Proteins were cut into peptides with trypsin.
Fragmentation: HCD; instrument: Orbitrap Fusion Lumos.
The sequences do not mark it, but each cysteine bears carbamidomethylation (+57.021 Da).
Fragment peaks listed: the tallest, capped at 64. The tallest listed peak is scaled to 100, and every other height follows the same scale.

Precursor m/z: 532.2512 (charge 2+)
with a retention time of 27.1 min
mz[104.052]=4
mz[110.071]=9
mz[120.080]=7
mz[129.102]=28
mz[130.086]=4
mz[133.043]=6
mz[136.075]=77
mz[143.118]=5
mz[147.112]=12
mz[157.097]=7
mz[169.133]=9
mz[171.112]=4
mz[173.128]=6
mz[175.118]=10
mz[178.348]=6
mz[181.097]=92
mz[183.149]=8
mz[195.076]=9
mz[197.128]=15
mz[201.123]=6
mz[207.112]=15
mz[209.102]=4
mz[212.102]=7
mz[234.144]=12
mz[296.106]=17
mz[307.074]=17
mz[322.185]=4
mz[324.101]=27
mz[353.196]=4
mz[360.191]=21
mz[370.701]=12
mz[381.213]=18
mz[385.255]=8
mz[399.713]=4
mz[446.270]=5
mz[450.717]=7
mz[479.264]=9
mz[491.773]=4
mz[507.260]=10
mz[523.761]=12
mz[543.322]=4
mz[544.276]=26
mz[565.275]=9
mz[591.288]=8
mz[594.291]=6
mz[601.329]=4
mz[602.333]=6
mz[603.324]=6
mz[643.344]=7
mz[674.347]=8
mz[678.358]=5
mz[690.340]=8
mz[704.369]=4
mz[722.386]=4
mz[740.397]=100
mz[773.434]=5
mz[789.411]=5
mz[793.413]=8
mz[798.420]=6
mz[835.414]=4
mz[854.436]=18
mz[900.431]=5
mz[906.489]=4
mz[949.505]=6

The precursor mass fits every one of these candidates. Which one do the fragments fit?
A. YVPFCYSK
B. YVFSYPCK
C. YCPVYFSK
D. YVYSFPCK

C, namely YCPVYFSK.

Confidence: 0.99
Peak annotations:
- imm(F), 120.080
- y1-H2O, 129.102
- y1-NH3, 130.086
- imm(C(cam)), 133.043
- imm(Y), 136.075
- y1, 147.112
- PV-CO internal, 169.133
- PV internal, 197.128
- y2, 234.144
- a2, 296.106
- b2, 324.101
- PVY internal, 360.191
- y6++, 370.701
- y3, 381.213
- y7++, 450.717
- PVYF internal, 507.260
- y4, 544.276
- PVYFS internal, 594.291
- y5, 643.344
- y6-H2O, 722.386
- y6, 740.397
- y7, 900.431